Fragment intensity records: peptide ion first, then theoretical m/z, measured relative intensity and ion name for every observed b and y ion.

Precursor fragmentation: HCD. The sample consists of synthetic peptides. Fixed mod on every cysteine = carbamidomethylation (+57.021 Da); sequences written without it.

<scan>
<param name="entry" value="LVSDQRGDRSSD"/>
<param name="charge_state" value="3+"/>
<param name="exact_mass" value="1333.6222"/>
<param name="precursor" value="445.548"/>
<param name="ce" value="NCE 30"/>
<mz>213.160 460.713 464.210 518.226 561.742 611.276 636.258</mz>
<rel>6 49 3 3 100 38 2</rel>
<ann>"b2" "y8^2+" "y4" "y9^2+" "y10^2+" "y11^2+" "y6"</ann>
</scan>

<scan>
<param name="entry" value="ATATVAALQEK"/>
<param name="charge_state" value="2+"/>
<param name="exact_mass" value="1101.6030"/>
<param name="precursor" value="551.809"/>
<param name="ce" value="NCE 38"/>
<mz>147.113 173.092 244.129 276.155 345.177 404.214 515.282 517.298 588.335 659.372 758.441 859.488 930.525</mz>
<rel>18 64 4 23 10 25 4 39 43 100 33 19 12</rel>
<ann>"y1" "b2" "b3" "y2" "b4" "y3" "b6" "y4" "y5" "y6" "y7" "y8" "y9"</ann>
</scan>

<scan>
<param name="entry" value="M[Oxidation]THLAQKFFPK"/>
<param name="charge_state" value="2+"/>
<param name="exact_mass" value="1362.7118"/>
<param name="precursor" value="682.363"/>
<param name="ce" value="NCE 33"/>
<mz>147.113 244.166 249.090 386.149 391.234 487.250 499.233 538.302 558.322 570.270 666.397 698.329 794.456 826.424 865.493 973.492 978.577 1120.561</mz>
<rel>23 100 5 17 16 2 8 5 9 8 2 5 2 5 14 5 5 3</rel>
<ann>"y1" "y2" "b2" "b3" "y3" "b8^2+" "b4" "y4" "y9^2+" "b5" "y5" "b6" "y6" "b7" "y7" "b8" "y8" "b9"</ann>
</scan>

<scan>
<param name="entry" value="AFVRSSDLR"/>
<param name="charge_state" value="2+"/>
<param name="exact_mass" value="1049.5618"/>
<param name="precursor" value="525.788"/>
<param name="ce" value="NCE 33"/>
<mz>175.119 219.113 288.203 318.181 367.201 403.230 416.735 474.282 490.262 577.294 648.346 763.373 876.457</mz>
<rel>31 16 100 2 1 1 3 5 4 15 2 96 10</rel>
<ann>"y1" "b2" "y2" "b3" "y6^2+" "y3" "y7^2+" "b4" "y4" "y5" "b6" "b7" "b8"</ann>
</scan>

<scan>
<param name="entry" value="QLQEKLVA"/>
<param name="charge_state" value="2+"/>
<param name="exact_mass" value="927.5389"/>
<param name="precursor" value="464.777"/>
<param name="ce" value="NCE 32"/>
<mz>189.123 242.150 302.207 370.208 370.719 420.253 430.302 559.345 627.346 687.404 740.430 800.488</mz>
<rel>100 46 4 16 6 8 38 38 20 34 36 8</rel>
<ann>"y2" "b2" "y3" "b3" "b6^2+" "b7^2+" "y4" "y5" "b5" "y6" "b6" "y7"</ann>
</scan>

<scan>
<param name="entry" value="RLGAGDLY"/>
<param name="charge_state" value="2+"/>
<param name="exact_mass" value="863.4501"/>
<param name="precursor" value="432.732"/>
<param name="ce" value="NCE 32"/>
<mz>182.081 295.165 398.251 455.272 570.299 683.383</mz>
<rel>29 2 3 4 100 13</rel>
<ann>"y1" "y2" "b4" "b5" "b6" "b7"</ann>
</scan>

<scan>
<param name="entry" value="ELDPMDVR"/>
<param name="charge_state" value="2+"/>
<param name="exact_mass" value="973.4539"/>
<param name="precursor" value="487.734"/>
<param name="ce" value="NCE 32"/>
<mz>175.119 243.134 274.187 309.157 366.671 389.214 520.255 617.308 732.334 845.419</mz>
<rel>9 4 65 60 5 18 20 100 23 1</rel>
<ann>"y1" "b2" "y2" "y5^2+" "y6^2+" "y3" "y4" "y5" "y6" "y7"</ann>
</scan>

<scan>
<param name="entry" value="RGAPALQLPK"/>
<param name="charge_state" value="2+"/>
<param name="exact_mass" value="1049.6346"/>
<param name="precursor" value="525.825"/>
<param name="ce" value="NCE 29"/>
<mz>147.113 244.166 283.674 285.167 347.703 357.250 404.245 453.257 485.308 566.341 694.399 766.482 807.484 894.541</mz>
<rel>6 100 10 2 11 12 4 14 2 15 44 1 87 2</rel>
<ann>"y1" "y2" "b6^2+" "b3" "b7^2+" "y3" "b8^2+" "b5" "y4" "b6" "b7" "y7" "b8" "y9"</ann>
</scan>

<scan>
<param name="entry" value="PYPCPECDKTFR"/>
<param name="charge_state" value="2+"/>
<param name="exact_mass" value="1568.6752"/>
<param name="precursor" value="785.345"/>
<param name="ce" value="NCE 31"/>
<mz>175.119 261.123 358.176 423.235 518.207 526.745 551.330 606.760 655.287 666.357 736.818 826.388 955.430 1052.483 1212.514 1309.566</mz>
<rel>4 13 1 2 3 18 12 19 100 3 19 6 3 79 8 39</rel>
<ann>"y1" "b2" "b3" "y3" "b4" "y8^2+" "y4" "y9^2+" "y10^2+" "y5" "y11^2+" "y6" "y7" "y8" "y9" "y10"</ann>
</scan>

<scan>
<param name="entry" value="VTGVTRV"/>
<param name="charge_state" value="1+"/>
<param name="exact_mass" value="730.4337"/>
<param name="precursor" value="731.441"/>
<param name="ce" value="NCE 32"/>
<mz>201.123 258.145 357.213 458.261 531.325 614.362 632.373</mz>
<rel>3 6 4 2 2 10 100</rel>
<ann>"b2" "b3" "b4" "b5" "y5" "b6" "y6"</ann>
</scan>